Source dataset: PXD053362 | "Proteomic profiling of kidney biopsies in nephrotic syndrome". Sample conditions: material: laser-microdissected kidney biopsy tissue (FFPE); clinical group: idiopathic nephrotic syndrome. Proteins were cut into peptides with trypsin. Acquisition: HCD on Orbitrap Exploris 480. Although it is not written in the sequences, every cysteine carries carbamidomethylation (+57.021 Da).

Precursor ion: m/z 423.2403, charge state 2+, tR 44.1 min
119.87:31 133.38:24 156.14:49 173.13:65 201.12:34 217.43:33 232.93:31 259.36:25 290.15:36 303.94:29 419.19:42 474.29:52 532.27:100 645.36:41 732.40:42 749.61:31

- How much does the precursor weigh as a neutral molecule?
  First m/z − 1.00728, then × 2: 844.466 Da.

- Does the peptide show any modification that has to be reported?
  Yes. Modification list: deamidation on N6.

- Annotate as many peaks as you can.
  290.15 -> y2, 419.19 -> y3, 532.27 -> y4, 645.36 -> y5, 732.40 -> y6, 201.12 -> b2, 173.13 -> a2

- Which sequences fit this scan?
  LSILEN[Deamidated]R
How sure: firm

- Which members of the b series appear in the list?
  b2.

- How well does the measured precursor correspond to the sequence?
  The calculated m/z equals 423.2400; accordingly, the error equals +0.7 ppm.

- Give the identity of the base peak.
  That's y4 at m/z 532.27, in other words the last 4 residues (LENR), charge 1+.